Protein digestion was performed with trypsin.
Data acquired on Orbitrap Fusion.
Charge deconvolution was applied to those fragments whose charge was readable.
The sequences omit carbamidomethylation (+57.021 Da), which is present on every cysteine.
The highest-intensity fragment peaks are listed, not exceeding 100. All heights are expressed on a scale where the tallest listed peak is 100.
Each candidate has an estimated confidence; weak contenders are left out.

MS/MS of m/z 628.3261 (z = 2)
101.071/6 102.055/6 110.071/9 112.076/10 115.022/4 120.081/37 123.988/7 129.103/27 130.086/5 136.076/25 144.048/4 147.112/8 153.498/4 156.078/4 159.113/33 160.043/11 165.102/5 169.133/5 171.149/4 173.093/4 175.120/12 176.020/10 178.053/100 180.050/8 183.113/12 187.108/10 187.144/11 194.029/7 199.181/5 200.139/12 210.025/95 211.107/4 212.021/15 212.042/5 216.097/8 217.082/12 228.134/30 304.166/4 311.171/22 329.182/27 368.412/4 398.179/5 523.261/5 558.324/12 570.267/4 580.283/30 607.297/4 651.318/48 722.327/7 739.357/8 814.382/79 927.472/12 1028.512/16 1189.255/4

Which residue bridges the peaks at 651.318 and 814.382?
The two peaks differ by 163.064; this matches tyrosine (Y), residue mass 163.063.

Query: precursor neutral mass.
1254.638 Da. Working: subtract the proton mass 1.00728 from the m/z, then multiply by 2.

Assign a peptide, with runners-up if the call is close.
INTLYAGGSFGR
Reliability: very high

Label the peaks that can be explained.
immonium F (120.08) | immonium Y (136.08) | y1 (175.12) | a2 (200.14) | b2-NH3 (211.11) | int NT (216.10) | b2 (228.13) | b3-H2O (311.17) | b3 (329.18) | y5 (523.26) | y6 (580.28) | y7 (651.32) | y8 (814.38) | y9 (927.47) | y10 (1028.51)